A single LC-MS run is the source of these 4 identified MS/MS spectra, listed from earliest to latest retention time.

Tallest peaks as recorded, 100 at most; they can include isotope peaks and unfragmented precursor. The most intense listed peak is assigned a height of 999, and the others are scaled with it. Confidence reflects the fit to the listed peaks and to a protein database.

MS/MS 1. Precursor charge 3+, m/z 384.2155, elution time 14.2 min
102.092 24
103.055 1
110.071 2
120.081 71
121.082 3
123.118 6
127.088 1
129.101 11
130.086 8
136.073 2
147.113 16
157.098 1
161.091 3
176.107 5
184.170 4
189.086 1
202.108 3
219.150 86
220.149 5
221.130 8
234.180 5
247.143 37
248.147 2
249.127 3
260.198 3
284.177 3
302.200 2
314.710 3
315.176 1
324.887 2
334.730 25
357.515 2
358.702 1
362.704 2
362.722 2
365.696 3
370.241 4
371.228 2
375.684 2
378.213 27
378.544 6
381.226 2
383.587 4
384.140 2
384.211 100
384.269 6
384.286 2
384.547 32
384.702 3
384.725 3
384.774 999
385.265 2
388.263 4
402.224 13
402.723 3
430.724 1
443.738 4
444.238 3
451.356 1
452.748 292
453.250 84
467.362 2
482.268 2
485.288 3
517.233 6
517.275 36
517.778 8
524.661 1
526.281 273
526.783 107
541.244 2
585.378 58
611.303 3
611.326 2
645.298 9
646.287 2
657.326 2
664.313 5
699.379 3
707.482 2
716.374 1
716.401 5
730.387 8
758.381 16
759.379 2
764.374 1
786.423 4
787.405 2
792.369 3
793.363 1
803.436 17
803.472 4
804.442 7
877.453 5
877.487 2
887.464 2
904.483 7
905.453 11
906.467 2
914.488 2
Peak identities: 147.113 y1 +K; 260.198 y2 +I; 388.263 y3 +Q; 716.401 y6 +GRD; 358.702 y6^2; 803.436 y7 +S; 402.224 y7^2; 904.483 y8 +T; 452.748 y8^2; 526.281 y9^2 +F; 247.143 b2 +VF; 129.101 y1-H2O; 130.086 y1-NH3; 371.228 y3-NH3; 699.379 y6-NH3; 786.423 y7-NH3; 887.464 y8-NH3; 443.738 y8-H2O^2; 517.275 y9-H2O^2; 219.150 a2; 378.213 p-H2O^3; 384.211 p^3; 161.091 internal-TS-CO; 189.086 internal-TS; 120.081 imm(F); 248.147 b2 isotope; 378.544 p-H2O^3 isotope; 384.547 p^3 isotope; 402.723 y7^2 isotope; 444.238 y8-H2O^2 isotope; 453.250 y8^2 isotope; 517.778 y9-H2O^2 isotope; 526.783 y9^2 isotope; 804.442 y7 isotope
What it could be:
  VFTSGRDQIK	confident
From protein: Basic blue protein (LOC115694767, A0AB40E5X9); Residues: 89-98; Organism: Cannabis sativa; Neutral mass: 1149.625 Da

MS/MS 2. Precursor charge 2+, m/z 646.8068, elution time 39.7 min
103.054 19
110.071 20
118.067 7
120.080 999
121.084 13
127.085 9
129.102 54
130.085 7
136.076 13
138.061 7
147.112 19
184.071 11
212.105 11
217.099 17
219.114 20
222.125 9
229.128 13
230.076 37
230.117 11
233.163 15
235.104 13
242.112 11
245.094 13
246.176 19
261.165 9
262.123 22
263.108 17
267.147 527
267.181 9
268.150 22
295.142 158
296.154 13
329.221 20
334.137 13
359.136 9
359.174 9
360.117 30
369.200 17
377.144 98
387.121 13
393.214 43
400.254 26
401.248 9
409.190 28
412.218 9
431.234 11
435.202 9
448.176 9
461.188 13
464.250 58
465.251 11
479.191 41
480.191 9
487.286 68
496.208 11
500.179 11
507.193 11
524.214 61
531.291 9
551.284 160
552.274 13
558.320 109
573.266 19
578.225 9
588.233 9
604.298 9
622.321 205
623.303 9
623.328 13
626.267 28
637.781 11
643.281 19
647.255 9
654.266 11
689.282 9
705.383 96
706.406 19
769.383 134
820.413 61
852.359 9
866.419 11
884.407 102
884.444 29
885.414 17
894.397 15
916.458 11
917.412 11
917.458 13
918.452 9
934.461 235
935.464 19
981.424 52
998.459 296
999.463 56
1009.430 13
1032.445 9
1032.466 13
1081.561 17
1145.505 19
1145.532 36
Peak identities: 147.112 y1 +K; 246.176 y2 +V; 393.214 y3 +M[Oxidation]; 464.250 y4 +A; 551.284 y5 +S; 622.321 y6 +A; 769.383 y7 +F; 884.407 y8 +D; 998.459 y9 +N; 1145.532 y10 +F; 573.266 y10^2; 295.142 b2 +FF; 409.190 b3 +N; 524.214 b4 +D; 129.102 y1-H2O; 130.085 y1-NH3; 400.254 y4-CH4SO; 487.286 y5-CH4SO; 558.320 y6-CH4SO; 820.413 y8-CH4SO; 866.419 y8-H2O; 934.461 y9-CH4SO; 981.424 y9-NH3; 507.193 b4-NH3; 654.266 b5-NH3; 267.147 a2; 219.114 internal-FA; 230.076 internal-ND; 334.137 internal-DFA; 377.144 internal-FND; 120.080 imm(F); 121.084 imm(F) isotope; 268.150 a2 isotope; 465.251 y4 isotope; 623.328 y6 isotope; 885.414 y8 isotope; 935.464 y9-CH4SO isotope; 999.463 y9 isotope
What it could be:
  FFNDFASAM[Oxidation]VK	confident
Neutral mass: 1291.599 Da

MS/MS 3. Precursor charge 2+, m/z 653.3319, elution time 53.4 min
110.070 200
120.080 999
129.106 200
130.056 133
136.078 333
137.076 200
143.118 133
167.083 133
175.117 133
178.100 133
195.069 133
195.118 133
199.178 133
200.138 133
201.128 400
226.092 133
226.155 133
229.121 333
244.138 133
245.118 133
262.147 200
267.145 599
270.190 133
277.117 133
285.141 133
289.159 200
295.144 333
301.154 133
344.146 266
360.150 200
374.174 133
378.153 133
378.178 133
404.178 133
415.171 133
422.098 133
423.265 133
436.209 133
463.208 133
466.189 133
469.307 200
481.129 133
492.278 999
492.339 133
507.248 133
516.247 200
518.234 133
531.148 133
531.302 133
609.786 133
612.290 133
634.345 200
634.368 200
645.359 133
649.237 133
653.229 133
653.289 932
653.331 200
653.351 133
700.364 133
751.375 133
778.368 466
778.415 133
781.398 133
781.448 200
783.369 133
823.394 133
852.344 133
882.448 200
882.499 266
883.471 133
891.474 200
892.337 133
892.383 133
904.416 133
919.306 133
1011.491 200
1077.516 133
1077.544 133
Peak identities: 175.117 y1 +R; 289.159 y2 +N; 518.234 y4 +ND; 891.474 y7 +IFL; 1077.544 y9 +DA; 229.121 b2 +DL; 344.146 b3 +D; 201.128 a2; 653.331 p^2; 120.080 imm(F)
What it could be:
  DLDAIFLNDNR	confident
Neutral mass: 1304.649 Da

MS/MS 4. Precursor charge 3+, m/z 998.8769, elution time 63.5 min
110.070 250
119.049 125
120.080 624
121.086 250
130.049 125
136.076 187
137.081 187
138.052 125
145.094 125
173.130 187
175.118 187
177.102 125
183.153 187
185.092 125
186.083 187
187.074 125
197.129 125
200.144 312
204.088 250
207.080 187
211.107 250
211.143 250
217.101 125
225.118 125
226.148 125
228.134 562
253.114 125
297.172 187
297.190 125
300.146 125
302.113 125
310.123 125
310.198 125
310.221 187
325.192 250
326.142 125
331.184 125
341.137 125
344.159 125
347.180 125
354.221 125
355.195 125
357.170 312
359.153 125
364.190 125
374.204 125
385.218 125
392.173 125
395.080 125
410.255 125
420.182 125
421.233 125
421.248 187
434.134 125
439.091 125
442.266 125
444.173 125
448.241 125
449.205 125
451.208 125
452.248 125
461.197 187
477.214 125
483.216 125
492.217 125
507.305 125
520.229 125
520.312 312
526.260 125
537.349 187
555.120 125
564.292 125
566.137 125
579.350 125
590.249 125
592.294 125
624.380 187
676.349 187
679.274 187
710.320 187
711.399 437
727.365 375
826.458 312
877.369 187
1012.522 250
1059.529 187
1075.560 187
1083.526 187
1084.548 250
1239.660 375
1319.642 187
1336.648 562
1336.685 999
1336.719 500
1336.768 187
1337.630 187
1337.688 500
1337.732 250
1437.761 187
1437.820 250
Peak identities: 175.118 y1 +R; 364.190 y6^2; 826.458 y7 +V; 1012.522 y9 +AD; 1239.660 y12 +GVA; 1336.685 y13 +P; 1437.761 y14 +T; 228.134 b2 +LN; 325.192 b3 +P; 537.349 b5 +LV; 624.380 b6 +S; 711.399 b7 +S; 355.195 y6-H2O^2; 211.107 b2-NH3; 421.248 b4-NH3; 520.312 b5-NH3; 200.144 a2; 297.190 a3; 110.070 imm(H); 136.076 imm(Y)
What it could be:
  LNPLVSSLSLYDIAATPGVAADVSHINTR	fairly confident
From protein: Malate dehydrogenase (LOC115697281, A0AB40ECL3); Residues: 58-86; Organism: Cannabis sativa; Neutral mass: 2993.609 Da

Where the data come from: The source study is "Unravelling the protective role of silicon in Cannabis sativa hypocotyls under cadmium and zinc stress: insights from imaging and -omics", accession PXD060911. Species: Cannabis sativa. The digesting enzyme was trypsin. Spectra from TripleTOF 6600, fragmentation method CID.